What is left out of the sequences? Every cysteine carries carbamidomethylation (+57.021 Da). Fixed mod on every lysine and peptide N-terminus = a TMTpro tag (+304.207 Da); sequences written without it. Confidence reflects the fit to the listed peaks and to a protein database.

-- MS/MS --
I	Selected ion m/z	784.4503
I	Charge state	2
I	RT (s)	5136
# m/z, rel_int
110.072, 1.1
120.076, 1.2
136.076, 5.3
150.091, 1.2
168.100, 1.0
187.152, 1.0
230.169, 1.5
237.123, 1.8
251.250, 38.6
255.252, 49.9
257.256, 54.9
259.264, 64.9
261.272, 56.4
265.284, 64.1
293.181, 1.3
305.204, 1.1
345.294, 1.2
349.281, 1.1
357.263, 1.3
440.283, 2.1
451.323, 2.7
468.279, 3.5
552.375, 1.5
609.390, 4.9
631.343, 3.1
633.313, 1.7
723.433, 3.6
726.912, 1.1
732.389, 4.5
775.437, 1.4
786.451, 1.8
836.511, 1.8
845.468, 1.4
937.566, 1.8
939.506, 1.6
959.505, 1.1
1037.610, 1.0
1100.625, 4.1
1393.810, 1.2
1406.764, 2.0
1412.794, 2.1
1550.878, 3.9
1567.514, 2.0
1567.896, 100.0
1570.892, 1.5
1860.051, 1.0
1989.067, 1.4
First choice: YYTLNGTK (confidence 0.90)
Molecular formula: C60[13C]14H116N12[15N]4O20
Matched intensity: 28%
Cleavages seen: 7 of 7
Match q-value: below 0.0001
Source protein: Very long-chain specific acyl-CoA dehydrogenase, mitochondrial (Acadvl, G3GYA2)
Location: 237-244
Observed mass: 1566.886 Da
Residues the ladder does not order: none
Marked peaks: y1 (451.323), y2 (552.375), y3 (609.390), y4 (723.433), y5 (836.511), y6 (937.566), y7 (1100.625), b1 (468.279), b2 (631.343), b3 (732.389), b4 (845.468), b5 (959.505), a1 (440.283), precursor-H2O 2+ (775.437), precursor (1567.896), imm(Y) (136.076)

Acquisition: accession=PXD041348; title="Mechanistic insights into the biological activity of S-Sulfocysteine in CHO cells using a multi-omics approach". Organism of origin: Cricetulus griseus. The sample: run type: fraction series; strain: CHO-K1 GS; material: cells; extract: tryptic peptides, high pH reversed-phase fraction; fraction: fraction 4. Enzyme used for proteolysis: trypsin. The experiment used timsTOF Pro as its mass spectrometer.